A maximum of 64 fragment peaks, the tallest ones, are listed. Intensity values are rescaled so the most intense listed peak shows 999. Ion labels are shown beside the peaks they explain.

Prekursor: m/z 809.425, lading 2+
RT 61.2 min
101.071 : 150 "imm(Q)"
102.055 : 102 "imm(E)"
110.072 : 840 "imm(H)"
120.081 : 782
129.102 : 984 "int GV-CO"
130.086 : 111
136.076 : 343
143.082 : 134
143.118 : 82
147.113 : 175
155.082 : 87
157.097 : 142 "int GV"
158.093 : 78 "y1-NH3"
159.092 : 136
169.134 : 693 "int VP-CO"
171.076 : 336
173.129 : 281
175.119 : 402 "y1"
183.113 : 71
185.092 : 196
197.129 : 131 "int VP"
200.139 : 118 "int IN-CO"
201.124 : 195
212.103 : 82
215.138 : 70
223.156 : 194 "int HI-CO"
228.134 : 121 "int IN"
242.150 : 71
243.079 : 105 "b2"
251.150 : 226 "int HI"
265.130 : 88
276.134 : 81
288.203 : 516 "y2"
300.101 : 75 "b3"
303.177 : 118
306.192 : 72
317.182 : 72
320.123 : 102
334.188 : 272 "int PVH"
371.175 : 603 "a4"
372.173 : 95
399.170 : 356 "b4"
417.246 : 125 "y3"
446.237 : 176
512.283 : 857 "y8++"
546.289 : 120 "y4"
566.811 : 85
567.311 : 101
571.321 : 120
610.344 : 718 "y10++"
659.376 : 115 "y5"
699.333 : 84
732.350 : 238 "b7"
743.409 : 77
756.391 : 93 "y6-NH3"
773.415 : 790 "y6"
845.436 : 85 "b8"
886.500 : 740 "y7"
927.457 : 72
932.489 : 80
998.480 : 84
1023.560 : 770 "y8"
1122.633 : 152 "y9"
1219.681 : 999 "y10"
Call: (-17.03)-QMGVPVHINIEEIR [very high]
Chemical formula: C71H116N20O21S
Explained intensity: 72%
Observed mass: 1616.835 Da

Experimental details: Peptides were produced with trypsin as the protease. Note that the data were acquired on Q Exactive HF with HCD fragmentation.